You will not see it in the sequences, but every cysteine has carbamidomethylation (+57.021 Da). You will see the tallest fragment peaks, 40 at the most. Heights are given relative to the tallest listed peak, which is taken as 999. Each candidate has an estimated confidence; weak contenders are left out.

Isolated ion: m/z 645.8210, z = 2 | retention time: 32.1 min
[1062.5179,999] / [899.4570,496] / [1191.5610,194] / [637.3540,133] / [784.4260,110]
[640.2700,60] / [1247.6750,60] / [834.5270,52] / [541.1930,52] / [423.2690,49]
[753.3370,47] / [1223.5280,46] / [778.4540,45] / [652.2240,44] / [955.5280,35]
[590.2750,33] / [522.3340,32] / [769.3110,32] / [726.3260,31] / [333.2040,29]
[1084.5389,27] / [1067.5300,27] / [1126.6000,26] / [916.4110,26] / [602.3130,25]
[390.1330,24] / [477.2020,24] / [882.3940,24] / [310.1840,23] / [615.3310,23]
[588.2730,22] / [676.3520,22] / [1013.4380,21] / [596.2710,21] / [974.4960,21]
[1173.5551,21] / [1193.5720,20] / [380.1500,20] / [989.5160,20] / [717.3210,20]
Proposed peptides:
* VEYDFDVLYK [99%]
PTMs: none | Matched intensity: 70% | Bonds covered: 6 of 9 | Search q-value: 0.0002 | Residues the ladder does not order: V7-K10
Explained peaks:
[1062.5179,999] (y8) / [899.4570,496] (y7) / [1191.5610,194] (y9) / [637.3540,133] (y5) / [784.4260,110] (y6)
[640.2700,60] (unknown) / [1247.6750,60] (unknown) / [834.5270,52] (unknown) / [541.1930,52] (int YDFD) / [423.2690,49] (unknown)
[753.3370,47] (unknown) / [1223.5280,46] (unknown) / [778.4540,45] (unknown) / [652.2240,44] (unknown) / [955.5280,35] (unknown)
[590.2750,33] (unknown) / [522.3340,32] (y4) / [769.3110,32] (b6) / [726.3260,31] (unknown) / [333.2040,29] (unknown)
[1084.5389,27] (unknown) / [1067.5300,27] (unknown) / [1126.6000,26] (unknown) / [916.4110,26] (unknown) / [602.3130,25] (unknown)
[390.1330,24] (unknown) / [477.2020,24] (int DFDV) / [882.3940,24] (unknown) / [310.1840,23] (unknown) / [615.3310,23] (unknown)
[588.2730,22] (unknown) / [676.3520,22] (unknown) / [1013.4380,21] (unknown) / [596.2710,21] (y9²⁺) / [974.4960,21] (unknown)
[1173.5551,21] (y9-H2O) / [1193.5720,20] (unknown) / [380.1500,20] (unknown) / [989.5160,20] (unknown) / [717.3210,20] (unknown)

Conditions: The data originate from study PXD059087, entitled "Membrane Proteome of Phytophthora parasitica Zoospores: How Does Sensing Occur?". Sample species: Phytophthora nicotianae. The digest was prepared with trypsin. The spectra were recorded on timsTOF Pro.